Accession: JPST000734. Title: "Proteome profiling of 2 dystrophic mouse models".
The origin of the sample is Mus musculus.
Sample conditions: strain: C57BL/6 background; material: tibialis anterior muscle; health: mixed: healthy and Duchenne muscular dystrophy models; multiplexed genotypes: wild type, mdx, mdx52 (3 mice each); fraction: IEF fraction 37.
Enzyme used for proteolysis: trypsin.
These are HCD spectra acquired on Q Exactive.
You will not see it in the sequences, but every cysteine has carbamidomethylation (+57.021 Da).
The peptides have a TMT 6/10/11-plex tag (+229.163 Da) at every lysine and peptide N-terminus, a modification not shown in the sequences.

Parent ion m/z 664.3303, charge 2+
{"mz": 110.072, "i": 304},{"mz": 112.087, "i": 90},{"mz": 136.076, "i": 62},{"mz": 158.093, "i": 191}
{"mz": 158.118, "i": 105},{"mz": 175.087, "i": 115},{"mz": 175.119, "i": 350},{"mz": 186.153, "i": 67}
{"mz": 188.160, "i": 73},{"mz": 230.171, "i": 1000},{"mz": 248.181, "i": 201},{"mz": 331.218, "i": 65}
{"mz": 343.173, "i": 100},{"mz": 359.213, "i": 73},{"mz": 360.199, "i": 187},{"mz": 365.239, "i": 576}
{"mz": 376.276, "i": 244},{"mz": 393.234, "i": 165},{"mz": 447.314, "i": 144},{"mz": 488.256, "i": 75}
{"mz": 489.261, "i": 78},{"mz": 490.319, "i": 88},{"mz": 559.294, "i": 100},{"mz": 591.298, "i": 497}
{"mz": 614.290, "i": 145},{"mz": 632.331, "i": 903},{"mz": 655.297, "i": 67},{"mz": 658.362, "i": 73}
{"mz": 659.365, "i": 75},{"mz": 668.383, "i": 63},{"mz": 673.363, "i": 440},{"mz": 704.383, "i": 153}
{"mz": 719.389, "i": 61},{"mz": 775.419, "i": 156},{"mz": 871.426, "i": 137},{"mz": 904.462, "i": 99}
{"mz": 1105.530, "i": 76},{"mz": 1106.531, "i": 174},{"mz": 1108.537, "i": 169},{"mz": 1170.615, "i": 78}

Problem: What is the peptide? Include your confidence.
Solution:
* YM(ox)DLAENAR | 98%

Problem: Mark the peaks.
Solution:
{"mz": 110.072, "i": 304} none,{"mz": 112.087, "i": 90} immonium R-NH3,{"mz": 136.076, "i": 62} immonium Y,{"mz": 158.093, "i": 191} y1-NH3
{"mz": 158.118, "i": 105} none,{"mz": 175.087, "i": 115} none,{"mz": 175.119, "i": 350} y1,{"mz": 186.153, "i": 67} none
{"mz": 188.160, "i": 73} none,{"mz": 230.171, "i": 1000} cleaved tag,{"mz": 248.181, "i": 201} none,{"mz": 331.218, "i": 65} none
{"mz": 343.173, "i": 100} y3-NH3,{"mz": 359.213, "i": 73} none,{"mz": 360.199, "i": 187} y3,{"mz": 365.239, "i": 576} a1
{"mz": 376.276, "i": 244} none,{"mz": 393.234, "i": 165} b1,{"mz": 447.314, "i": 144} none,{"mz": 488.256, "i": 75} none
{"mz": 489.261, "i": 78} none,{"mz": 490.319, "i": 88} none,{"mz": 559.294, "i": 100} none,{"mz": 591.298, "i": 497} b3-CH4SO
{"mz": 614.290, "i": 145} none,{"mz": 632.331, "i": 903} precursor-CH4SO²⁺,{"mz": 655.297, "i": 67} b3,{"mz": 658.362, "i": 73} none
{"mz": 659.365, "i": 75} none,{"mz": 668.383, "i": 63} none,{"mz": 673.363, "i": 440} y6,{"mz": 704.383, "i": 153} b4-CH4SO
{"mz": 719.389, "i": 61} none,{"mz": 775.419, "i": 156} b5-CH4SO,{"mz": 871.426, "i": 137} y8-CH4SO,{"mz": 904.462, "i": 99} b6-CH4SO
{"mz": 1105.530, "i": 76} none,{"mz": 1106.531, "i": 174} none,{"mz": 1108.537, "i": 169} none,{"mz": 1170.615, "i": 78} none